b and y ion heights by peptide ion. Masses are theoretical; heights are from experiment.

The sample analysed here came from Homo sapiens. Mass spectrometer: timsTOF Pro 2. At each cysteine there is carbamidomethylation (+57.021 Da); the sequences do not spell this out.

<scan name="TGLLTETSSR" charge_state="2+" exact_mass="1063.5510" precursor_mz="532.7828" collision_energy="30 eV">
<mz_array>272.160 450.231 486.292 579.273 680.321 793.405 906.489 963.511</mz_array>
<intensity_array>50 100 54 44 100 53 46 46</intensity_array>
<ann>"b3" "y4" "b5" "y5" "y6" "y7" "y8" "y9"</ann>
</scan>

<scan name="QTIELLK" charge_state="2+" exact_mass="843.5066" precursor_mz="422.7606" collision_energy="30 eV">
<mz_array>260.197 373.281 502.324 615.408 716.455</mz_array>
<intensity_array>44 89 100 92 85</intensity_array>
<ann>"y2" "y3" "y4" "y5" "y6"</ann>
</scan>

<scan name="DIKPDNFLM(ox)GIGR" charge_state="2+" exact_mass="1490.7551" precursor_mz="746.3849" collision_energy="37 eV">
<mz_array>357.213 454.266 569.293 662.365 809.434 923.477 943.488 1038.504 1135.556 1260.629 1317.651</mz_array>
<intensity_array>66 37 74 55 72 44 100 49 55 48 45</intensity_array>
<ann>"b3" "b4" "b5" "y6" "y7" "y8" "b8" "y9" "y10" "b11" "b12"</ann>
</scan>

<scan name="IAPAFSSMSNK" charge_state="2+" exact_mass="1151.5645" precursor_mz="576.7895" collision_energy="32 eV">
<mz_array>282.181 479.228 566.260 653.292 674.351 800.361 871.398 892.423 968.451 1039.488</mz_array>
<intensity_array>50 82 71 100 38 57 74 55 97 41</intensity_array>
<ann>"b3" "y4" "y5" "y6" "b7" "y7" "y8" "b9" "y9" "y10"</ann>
</scan>

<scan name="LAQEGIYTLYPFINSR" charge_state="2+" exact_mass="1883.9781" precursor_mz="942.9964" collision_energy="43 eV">
<mz_array>313.187 376.194 442.230 489.278 499.251 612.335 636.346 733.399 775.398 876.446 896.462 989.530 1009.547 1110.594 1152.594 1273.658 1386.742 1443.763 1509.799 1572.806</mz_array>
<intensity_array>27 31 26 16 29 35 27 100 25 38 88 23 43 37 18 26 20 27 16 18</intensity_array>
<ann>"b3" "y3" "b4" "y4" "b5" "b6" "y5" "y6" "b7" "b8" "y7" "b9" "y8" "y9" "b10" "y10" "y11" "y12" "b13" "y13"</ann>
</scan>

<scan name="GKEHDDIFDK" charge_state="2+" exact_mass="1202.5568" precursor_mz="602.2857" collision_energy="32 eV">
<mz_array>262.140 409.208 522.292 637.319 682.279 752.346 795.363 889.405 942.432 1018.448 1057.458</mz_array>
<intensity_array>100 41 42 57 33 19 54 24 16 33 50</intensity_array>
<ann>"y2" "y3" "y4" "y5" "b6" "y6" "b7" "y7" "b8" "y8" "b9"</ann>
</scan>

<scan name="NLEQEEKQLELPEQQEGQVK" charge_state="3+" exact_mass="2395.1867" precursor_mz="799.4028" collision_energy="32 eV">
<mz_array>246.181 357.177 431.261 485.235 500.241 521.762 556.783 560.304 578.304 614.278 621.304 642.825 677.846 688.362 743.321 816.421 827.444 891.965 918.952 945.464 983.474 999.474 1011.984 1020.516 1042.516 1085.037 1112.558 1125.548 1155.600 1241.601 1354.685 1397.727</mz_array>
<intensity_array>48 56 50 63 76 80 56 46 63 56 99 76 100 43 39 56 33 62 59 48 73 26 36 63 95 50 35 85 37 29 60 38</intensity_array>
<ann>"y2" "b3" "y4" "b4" "b8^2" "y9^2" "b9^2" "y5" "y10^2" "b5" "b10^2" "y11^2" "b11^2" "y6" "b6" "y7" "y14^2" "y15^2" "b15^2" "y8" "b16^2" "b8" "b17^2" "y17^2" "y9" "y18^2" "b9" "b19^2" "y10" "b10" "b11" "y12"</ann>
</scan>

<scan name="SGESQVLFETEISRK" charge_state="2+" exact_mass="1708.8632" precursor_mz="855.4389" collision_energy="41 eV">
<mz_array>390.246 588.262 862.463 977.457 1122.615</mz_array>
<intensity_array>58 39 100 84 62</intensity_array>
<ann>"y3" "b6" "y7" "b9" "y9"</ann>
</scan>

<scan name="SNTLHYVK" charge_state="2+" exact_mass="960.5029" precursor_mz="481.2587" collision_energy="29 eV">
<mz_array>409.245 546.303 659.388 716.336 760.435 815.405 874.478</mz_array>
<intensity_array>46 99 70 78 100 96 84</intensity_array>
<ann>"y3" "y4" "y5" "b6" "y6" "b7" "y7"</ann>
</scan>